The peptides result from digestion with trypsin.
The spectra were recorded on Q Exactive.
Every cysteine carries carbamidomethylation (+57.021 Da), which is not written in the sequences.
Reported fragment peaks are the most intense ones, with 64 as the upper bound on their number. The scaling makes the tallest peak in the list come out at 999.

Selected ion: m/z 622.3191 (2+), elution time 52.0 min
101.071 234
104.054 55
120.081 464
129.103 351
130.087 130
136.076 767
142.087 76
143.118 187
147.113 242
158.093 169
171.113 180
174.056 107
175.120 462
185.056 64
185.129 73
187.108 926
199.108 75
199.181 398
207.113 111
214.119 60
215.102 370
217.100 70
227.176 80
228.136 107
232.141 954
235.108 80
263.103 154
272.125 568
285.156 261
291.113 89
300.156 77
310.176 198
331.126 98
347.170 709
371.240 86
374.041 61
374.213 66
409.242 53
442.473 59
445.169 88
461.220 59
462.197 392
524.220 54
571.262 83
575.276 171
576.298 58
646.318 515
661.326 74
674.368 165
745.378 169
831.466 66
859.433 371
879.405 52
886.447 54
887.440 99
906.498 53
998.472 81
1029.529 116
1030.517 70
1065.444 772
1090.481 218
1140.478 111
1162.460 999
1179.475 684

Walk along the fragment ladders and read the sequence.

The 2+ precursor ion, m/z 622.3191, has neutral mass 1242.624 Da.

Take water plus a proton (19.018) as the start and read the y series from the C-terminus:
y1 175.120: +156.102 = R
y2 232.141: +57.021 = G
y3 347.170: +115.029 = D
y4 462.197: +115.027 = tentatively D
y5 575.276: +113.079 = L/I
y6 646.318: +71.042 = A
y7 745.378: +99.060 = V
y8 859.433: +114.055 = N
y10 1029.529: +170.096 = a gap (could be A + V, or G + L/I, in either order)
Beyond the last y ion, up to the whole peptide (MH+): 214.10 = a gap (could be D + V, in either order)

b series, reading in from the N-terminus, initial value a proton (1.007):
b2 215.102: +214.095 = a gap (could be D + V, in either order)
b3 272.125: +57.023 = G

The complement of y 859.433 lies 113.08 from b 272.125: L/I

The steps fix <214.095>GLNVAL<115.027>DGR, where a mass stands for residues that they leave open. L stands for leucine or isoleucine, which have the same mass.

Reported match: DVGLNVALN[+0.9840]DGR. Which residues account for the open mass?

Gap 214.095 -> DV (214.095)
Gap 115.027 -> N[+0.9840] (115.027)
Its calculated mass is 1242.620 Da, and the precursor gives 1242.624.

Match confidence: 98%
Assignments:
mz,ion
143.118,internal-GL-CO
158.093,y1-NH3
171.113,internal-GL
175.120,y1
185.129,internal-AL
187.108,a2
214.119,internal-NV
215.102,b2
228.136,internal-LN
232.141,y2
272.125,b3
285.156,internal-GLN
300.156,internal-ALN[+0.9840]
347.170,y3
445.169,y4-NH3
462.197,y4
575.276,y5
646.318,y6
745.378,y7
859.433,y8
1029.529,y10